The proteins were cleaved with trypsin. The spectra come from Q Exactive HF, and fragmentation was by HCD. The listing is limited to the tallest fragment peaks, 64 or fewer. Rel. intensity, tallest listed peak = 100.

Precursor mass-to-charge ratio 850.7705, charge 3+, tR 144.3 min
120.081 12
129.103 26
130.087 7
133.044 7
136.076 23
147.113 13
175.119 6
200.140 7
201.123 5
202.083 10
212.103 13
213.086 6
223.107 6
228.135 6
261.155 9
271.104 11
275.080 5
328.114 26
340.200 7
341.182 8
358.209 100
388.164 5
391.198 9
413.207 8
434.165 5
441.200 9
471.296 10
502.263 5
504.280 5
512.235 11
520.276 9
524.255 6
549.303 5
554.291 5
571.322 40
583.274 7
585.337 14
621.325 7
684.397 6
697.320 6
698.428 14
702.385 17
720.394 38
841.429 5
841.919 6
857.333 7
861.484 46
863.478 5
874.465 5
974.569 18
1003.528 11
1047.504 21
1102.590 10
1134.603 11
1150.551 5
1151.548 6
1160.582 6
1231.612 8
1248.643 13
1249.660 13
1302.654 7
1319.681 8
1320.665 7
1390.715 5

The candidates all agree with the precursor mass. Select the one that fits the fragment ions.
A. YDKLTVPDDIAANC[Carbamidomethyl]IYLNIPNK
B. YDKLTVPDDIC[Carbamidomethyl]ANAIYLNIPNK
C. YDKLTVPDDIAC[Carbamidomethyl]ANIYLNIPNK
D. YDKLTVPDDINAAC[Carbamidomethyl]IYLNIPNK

Answer: A
Matching b and y ions: 20 for A, 15 for B, 17 for C and 16 for D.

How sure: almost certain, 99%
Ions assigned: 147.11 = y1 +K, 261.16 = y2 +N, 358.21 = y3 +P, 471.30 = y4 +I, 585.34 = y5 +N, 698.43 = y6 +L, 861.48 = y7 +Y, 974.57 = y8 +I, 1134.60 = y9 +C[Carbamidomethyl], 1248.64 = y10 +N, 1319.68 = y11 +A, 1390.72 = y12 +A, 520.28 = b4, 621.33 = b5 +T, 720.39 = b6 +V, 1047.50 = b9 +PDD, 524.26 = b9^2, 1160.58 = b10 +I, 1231.61 = b11 +A, 1302.65 = b12 +A, 129.10 = y1-H2O, 130.09 = y1-NH3, 340.20 = y3-H2O, 341.18 = y3-NH3, 502.26 = b4-H2O, 702.39 = b6-H2O, 200.14 = internal LN-CO, 201.12 = internal TV, 212.10 = internal PN, 213.09 = internal PD, 228.14 = internal LN, 275.08 = internal NC[Carbamidomethyl], 328.11 = internal PDD, 388.16 = internal NC[Carbamidomethyl]I, 391.20 = internal YLN, 413.21 = internal TVPD, 441.20 = internal PDDI, 504.28 = internal IYLN, 512.24 = internal PDDIA, 583.27 = internal PDDIAA, 133.04 = C(cam) immonium, 136.08 = Y immonium